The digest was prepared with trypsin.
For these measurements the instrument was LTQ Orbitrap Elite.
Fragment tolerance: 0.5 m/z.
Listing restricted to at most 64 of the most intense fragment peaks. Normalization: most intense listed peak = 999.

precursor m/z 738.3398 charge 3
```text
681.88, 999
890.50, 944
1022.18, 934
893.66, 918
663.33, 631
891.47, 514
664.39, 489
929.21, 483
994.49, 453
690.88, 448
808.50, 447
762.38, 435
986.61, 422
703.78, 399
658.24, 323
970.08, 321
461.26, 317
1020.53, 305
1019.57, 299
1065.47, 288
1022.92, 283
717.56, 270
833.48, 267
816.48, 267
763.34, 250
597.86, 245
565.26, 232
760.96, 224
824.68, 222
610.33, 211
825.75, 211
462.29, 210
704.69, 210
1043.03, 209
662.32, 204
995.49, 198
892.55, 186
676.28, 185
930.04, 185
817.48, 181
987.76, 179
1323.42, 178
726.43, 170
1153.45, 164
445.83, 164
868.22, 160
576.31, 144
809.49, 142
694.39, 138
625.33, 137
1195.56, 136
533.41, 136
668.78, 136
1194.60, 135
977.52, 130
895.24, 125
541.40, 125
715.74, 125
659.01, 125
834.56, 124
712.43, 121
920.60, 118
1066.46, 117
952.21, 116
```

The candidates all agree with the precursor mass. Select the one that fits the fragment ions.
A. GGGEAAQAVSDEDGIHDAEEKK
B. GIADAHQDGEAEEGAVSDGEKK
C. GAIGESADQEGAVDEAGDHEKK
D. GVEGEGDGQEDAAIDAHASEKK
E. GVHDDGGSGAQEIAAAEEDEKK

B - GIADAHQDGEAEEGAVSDGEKK.

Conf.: 0.99
Interpreted peaks:
  445.83 y(9)++
  461.26 y(4)
  533.41 b(11)++
  565.26 b(6)
  576.31 y(5)
  597.86 b(12)++
  610.33 y(12)++
  658.24 y(19)+++
  662.32 b(13)++
  663.33 y(6)
  681.88 y(20)+++ or b(14)-H2O++
  690.88 b(14)++
  703.78 y(14)++
  717.56 b(15)-H2O++
  726.43 b(15)++
  760.96 y(15)++
  762.38 y(7)
  763.34 y(7) isotope
  808.50 b(8)
  809.49 b(8) isotope
  833.48 y(8)
  834.56 y(8) isotope
  890.50 y(9)
  891.47 y(9) isotope
  893.66 y(17)++
  929.21 y(18)++
  970.08 b(20)++
  977.52 y(19)-H2O++ or b(10)-NH3
  986.61 y(19)++
  994.49 b(10)
  995.49 b(10) isotope
  1019.57 y(10)
  1022.18 y(20)++
  1065.47 b(11)
  1066.46 b(11) isotope
  1194.60 b(12)